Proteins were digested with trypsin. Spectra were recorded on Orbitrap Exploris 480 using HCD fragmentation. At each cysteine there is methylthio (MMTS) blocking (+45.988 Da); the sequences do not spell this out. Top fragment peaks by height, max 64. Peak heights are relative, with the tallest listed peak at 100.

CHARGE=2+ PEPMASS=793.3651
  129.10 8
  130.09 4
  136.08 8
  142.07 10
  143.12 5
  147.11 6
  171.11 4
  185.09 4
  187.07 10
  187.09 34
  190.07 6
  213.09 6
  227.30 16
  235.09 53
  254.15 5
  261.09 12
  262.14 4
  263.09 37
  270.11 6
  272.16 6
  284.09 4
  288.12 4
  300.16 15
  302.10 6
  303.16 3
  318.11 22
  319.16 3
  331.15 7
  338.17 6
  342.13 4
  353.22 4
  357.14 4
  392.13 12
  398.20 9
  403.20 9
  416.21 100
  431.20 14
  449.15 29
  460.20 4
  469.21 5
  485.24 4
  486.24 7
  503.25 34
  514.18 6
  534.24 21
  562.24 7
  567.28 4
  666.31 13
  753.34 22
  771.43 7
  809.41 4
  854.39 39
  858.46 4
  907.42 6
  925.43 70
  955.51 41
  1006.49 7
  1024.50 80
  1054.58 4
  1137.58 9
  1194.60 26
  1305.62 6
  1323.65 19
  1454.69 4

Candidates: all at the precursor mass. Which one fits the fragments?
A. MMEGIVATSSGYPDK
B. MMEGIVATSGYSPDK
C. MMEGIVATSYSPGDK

C fits best. Matched fragment ions of the b and y series: 15 for A, 15 for B and 18 for C.

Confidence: 99%
Fragment assignments: y1-H2O+ 129.10, y1-NH3+ 130.09, immonium Y 136.08, GI-CO internal 143.12, y1+ 147.11, GI internal 171.11, SP internal 185.09, EG internal 187.07, a2+ 235.09, VAT-H2O internal 254.15, ME internal 261.09, y2+ 262.14, b2+ 263.09, PGD internal 270.11, VAT internal 272.16, EGI internal 300.16, MEG internal 318.11, y3+ 319.16, SPGD internal 357.14, b3+ 392.13, y4-H2O+ 398.20, y4+ 416.21, MEGI internal 431.20, b4+ 449.15, y5-H2O+ 485.24, y5+ 503.25, a5+ 534.24, b5+ 562.24, y6+ 666.31, y7+ 753.34, y8+ 854.39, y9-H2O+ 907.42, y9+ 925.43, y10-H2O+ 1006.49, y10+ 1024.50, y11+ 1137.58, y12+ 1194.60, y13-H2O+ 1305.62, y13+ 1323.65, y14+ 1454.69